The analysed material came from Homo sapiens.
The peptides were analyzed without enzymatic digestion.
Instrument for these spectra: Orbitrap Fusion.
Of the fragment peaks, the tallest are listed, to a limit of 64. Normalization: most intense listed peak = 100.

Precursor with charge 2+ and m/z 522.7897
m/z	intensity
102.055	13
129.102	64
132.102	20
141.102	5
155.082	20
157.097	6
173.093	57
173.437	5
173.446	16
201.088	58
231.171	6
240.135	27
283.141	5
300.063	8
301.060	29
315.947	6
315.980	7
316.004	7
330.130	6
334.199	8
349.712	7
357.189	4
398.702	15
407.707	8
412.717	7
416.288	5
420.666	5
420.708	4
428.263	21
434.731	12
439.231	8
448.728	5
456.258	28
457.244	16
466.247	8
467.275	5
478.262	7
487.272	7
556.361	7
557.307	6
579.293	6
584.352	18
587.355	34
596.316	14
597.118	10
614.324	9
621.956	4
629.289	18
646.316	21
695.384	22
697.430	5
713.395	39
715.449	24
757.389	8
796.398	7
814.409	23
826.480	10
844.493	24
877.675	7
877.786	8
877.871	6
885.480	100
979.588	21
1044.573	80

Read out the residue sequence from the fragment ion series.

The neutral mass is 1043.565 Da for the 2+ precursor at m/z 522.7897.

y series from the C-terminal end, starting value H2O + H+ (19.018):
y1 132.102: +113.084 = L/I
y2 231.171: +99.069 = V
y4 416.288: +185.117 = a gap that may be G + K (this step gives no order)
y6 587.355: +171.067 = a gap that may be G + N (this step gives no order)
y7 715.449: +128.094 = K
y8 844.493: +129.044 = E
End of the y ladder to MH+: 200.08 = a gap that may be A + E, or C + P (this step gives no order)

Here is the b series, read from the N-terminus and starting from a proton (1.007):
b2 201.088: +200.081 = a gap that may be A + E, or C + P (this step gives no order)
b3 330.130: +129.042 = E
b? 629.289: +299.159 = a gap that may be L/I + W (this step gives no order)
b? 757.389: +128.100 = K
b? 814.409: +57.020 = G
MH+ less water exceeds the last b ion by 212.15, corresponding to a gap that may be L/I + V (this step gives no order)

Reading, N- to C-terminus: [200.081]EK[171.067]KGVL (unresolved stretches are given as masses). L stands for leucine or isoleucine, which have the same mass.

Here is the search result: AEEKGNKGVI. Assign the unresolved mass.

200.081 Da is AE, whose residues add up to 200.080.
171.067 Da is GN, whose residues add up to 171.064.
The whole peptide comes to 1043.561 Da, against 1043.565 measured.

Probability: 99%
Interpreted peaks: imm. E 102.055, y1 132.102, a2 173.093, b2 201.088, y2 231.171, b3 330.130, y7-NH3++ 349.712, internal-GNKG 357.189, b8-H2O++ 398.702, b8++ 407.707, y4 416.288, internal-KGNK 428.263, b9-NH3++ 448.728, b9++ 457.244, y9-H2O++ 478.262, y9++ 487.272, y6 587.355, b6 629.289, y7 715.449, b7 757.389, b8-H2O 796.398, b8 814.409, y8-H2O 826.480, y8 844.493, precursor 1044.573